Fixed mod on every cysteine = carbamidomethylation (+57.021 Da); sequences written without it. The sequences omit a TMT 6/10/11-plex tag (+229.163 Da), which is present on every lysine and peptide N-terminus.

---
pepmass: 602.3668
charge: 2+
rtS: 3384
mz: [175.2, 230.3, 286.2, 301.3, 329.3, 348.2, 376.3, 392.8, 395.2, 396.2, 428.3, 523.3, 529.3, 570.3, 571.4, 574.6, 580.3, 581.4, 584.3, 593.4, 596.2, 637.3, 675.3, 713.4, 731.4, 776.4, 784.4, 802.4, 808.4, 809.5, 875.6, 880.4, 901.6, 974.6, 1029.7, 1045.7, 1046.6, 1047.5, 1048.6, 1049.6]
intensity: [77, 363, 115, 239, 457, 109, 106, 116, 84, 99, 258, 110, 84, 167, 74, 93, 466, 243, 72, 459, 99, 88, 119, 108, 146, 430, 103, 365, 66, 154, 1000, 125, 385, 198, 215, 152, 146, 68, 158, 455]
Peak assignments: y1 (175.2) | y5 (574.6) | y6 (675.3) | y7 (776.4) | y8 (875.6) | b1 (329.3) | b2 (428.3) | b3 (529.3) | b5 (731.4) | b6 (802.4) | b7 (901.6) | b8 (1029.7) | y2-NH3 (286.2) | b5-H2O (713.4) | b6-H2O (784.4) | a1 (301.3) | precursor-H2O²⁺ (593.4)
Match: VVTTTAVQR [0.99]
Mods: only the fixed ones | Molecular formula: C49[13C]4H95N14[15N]O16 | Theoretical neutral mass: 1202.7186 Da | Precursor error: +0.4 ppm | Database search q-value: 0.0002 | From protein: Uncharacterized protein (PAPYR_5337, A0ABQ8UHU9) | Organism: Paratrimastix pyriformis | Measured neutral mass: 1202.719 Da | Residues the ladder does not order: none

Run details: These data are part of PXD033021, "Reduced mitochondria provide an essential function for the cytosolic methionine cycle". The sample analysed here came from Paratrimastix pyriformis. Proteins were digested with trypsin. The instrument in this experiment was Orbitrap Fusion; ions were fragmented by CID. Low-resolution MS/MS; allow 0.5 m/z on fragment masses.